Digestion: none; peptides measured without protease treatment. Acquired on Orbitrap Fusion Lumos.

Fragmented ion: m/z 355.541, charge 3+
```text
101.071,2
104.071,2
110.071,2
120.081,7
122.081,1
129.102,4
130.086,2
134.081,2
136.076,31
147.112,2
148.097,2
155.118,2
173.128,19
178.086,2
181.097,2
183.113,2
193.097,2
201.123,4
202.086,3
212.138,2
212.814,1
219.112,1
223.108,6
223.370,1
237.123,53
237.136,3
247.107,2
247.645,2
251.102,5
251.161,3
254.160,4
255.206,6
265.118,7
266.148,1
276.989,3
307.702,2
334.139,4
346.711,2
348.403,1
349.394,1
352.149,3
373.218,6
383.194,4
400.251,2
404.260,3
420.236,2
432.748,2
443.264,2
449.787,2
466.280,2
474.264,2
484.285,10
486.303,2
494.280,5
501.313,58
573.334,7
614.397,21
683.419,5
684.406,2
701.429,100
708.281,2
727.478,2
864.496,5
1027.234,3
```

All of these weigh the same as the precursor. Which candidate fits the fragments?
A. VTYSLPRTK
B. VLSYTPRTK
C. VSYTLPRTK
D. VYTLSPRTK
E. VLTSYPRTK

A; VTYSLPRTK. Counting the matched b and y ions gives 10 for A, 4 for B, 6 for C, 5 for D and 4 for E.

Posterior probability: 99%
Ion assignments: y1-H2O at 129.102; y1-NH3 at 130.086; imm(Y) at 136.076; y1 at 147.112; a2 at 173.128; b2-H2O at 183.113; b2 at 201.123; YS-CO internal at 223.108; TY-CO internal at 237.123; TY-H2O internal at 247.107; YS internal at 251.102; y4++ at 251.161; PR internal at 254.160; TY internal at 265.118; y5++ at 307.702; TYS-H2O internal at 334.139; TYS internal at 352.149; y3 at 404.260; y7++ at 432.748; y8-H2O++ at 474.264; y4-NH3 at 484.285; y4 at 501.313; y5 at 614.397; y6-H2O at 683.419; y6-NH3 at 684.406; y6 at 701.429; y7 at 864.496